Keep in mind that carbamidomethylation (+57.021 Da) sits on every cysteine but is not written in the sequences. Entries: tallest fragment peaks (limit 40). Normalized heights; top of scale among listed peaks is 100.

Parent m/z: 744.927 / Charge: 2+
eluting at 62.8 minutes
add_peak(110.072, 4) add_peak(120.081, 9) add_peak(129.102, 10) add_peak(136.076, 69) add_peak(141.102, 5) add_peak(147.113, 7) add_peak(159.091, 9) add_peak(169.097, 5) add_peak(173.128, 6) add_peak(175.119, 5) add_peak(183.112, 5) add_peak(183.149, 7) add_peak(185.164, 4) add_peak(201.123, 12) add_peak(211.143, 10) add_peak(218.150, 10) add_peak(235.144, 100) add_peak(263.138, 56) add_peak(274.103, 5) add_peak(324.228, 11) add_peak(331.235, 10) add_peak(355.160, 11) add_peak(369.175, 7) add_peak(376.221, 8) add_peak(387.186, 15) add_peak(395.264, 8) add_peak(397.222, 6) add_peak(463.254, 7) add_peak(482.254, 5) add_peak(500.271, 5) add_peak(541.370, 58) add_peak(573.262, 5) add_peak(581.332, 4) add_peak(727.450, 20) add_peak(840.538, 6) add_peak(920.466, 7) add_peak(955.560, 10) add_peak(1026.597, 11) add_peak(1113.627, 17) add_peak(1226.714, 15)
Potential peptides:
* YVLSADIWPLLAK - 99%
Mods: none | Molecular formula: C73H113N15O18 | Calculated mass: 1487.8388 Da | Intensity explained: 85% | Backbone bonds with an ion: 10 of 12 | Observed mass: 1487.839 Da
Assigned peaks:
add_peak(110.072, 4)[?] add_peak(120.081, 9)[?] add_peak(129.102, 10)[y1-H2O] add_peak(136.076, 69)[imm Y] add_peak(141.102, 5)[?] add_peak(147.113, 7)[y1] add_peak(159.091, 9)[imm W] add_peak(169.097, 5)[?] add_peak(173.128, 6)[?] add_peak(175.119, 5)[?] add_peak(183.112, 5)[?] add_peak(183.149, 7)[int PL-CO] add_peak(185.164, 4)[?] add_peak(201.123, 12)[y2-NH3] add_peak(211.143, 10)[int PL] add_peak(218.150, 10)[y2] add_peak(235.144, 100)[a2] add_peak(263.138, 56)[b2] add_peak(274.103, 5)[int SAD] add_peak(324.228, 11)[int PLL] add_peak(331.235, 10)[y3] add_peak(355.160, 11)[?] add_peak(369.175, 7)[?] add_peak(376.221, 8)[b3] add_peak(387.186, 15)[int LSAD] add_peak(395.264, 8)[int PLLA] add_peak(397.222, 6)[int IWP] add_peak(463.254, 7)[b4] add_peak(482.254, 5)[?] add_peak(500.271, 5)[?] add_peak(541.370, 58)[y5] add_peak(573.262, 5)[?] add_peak(581.332, 4)[?] add_peak(727.450, 20)[y6] add_peak(840.538, 6)[y7] add_peak(920.466, 7)[?] add_peak(955.560, 10)[y8] add_peak(1026.597, 11)[y9] add_peak(1113.627, 17)[y10] add_peak(1226.714, 15)[y11]

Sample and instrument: The sample was digested using trypsin. Acquisition details: instrument Q Exactive, fragmentation HCD.